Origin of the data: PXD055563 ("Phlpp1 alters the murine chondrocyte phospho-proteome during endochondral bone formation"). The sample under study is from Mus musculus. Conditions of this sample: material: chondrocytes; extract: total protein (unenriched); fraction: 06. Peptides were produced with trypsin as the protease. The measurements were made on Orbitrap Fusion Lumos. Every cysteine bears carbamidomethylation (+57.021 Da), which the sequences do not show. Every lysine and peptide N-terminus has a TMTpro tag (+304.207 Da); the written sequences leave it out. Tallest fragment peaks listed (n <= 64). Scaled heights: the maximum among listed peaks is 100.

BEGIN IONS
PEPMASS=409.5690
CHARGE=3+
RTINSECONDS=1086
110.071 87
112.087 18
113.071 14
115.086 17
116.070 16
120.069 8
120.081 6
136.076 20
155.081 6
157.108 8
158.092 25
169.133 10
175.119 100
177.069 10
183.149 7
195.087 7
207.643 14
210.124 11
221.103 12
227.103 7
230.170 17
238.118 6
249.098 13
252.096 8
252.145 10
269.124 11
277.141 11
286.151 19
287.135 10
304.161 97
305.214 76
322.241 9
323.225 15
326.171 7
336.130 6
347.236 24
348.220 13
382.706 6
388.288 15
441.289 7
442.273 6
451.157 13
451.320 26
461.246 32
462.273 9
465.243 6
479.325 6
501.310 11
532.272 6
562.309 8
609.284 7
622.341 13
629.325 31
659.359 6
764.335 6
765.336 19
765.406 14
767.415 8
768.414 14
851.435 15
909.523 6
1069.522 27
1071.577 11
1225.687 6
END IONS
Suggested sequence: HRPLDER (secure)
Modifications: only the fixed ones
Molecular formula: C46[13C]7H88N16[15N]2O15
Mass error: -0.0 ppm
Explained intensity: 48%
Cleavages seen: 5 of 6
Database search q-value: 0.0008
Source protein: WASH complex subunit 1 (Washc1, Q8VDD8)
Observed mass: 1225.685 Da
Fragment annotation: 110.071 [imm H] | 112.087 [imm R-NH3] | 157.108 [y1-H2O] | 158.092 [y1-NH3] | 175.119 [y1] | 286.151 [y2-H2O] | 287.135 [y2-NH3] | 304.161 [y2] | 305.214 [tag ion] | 326.171 [int(PLD)] | 348.220 [b3++] | 442.273 [b1] | 462.273 [b5++] | 532.272 [y4] | 629.325 [y5] | 767.415 [y6-H2O]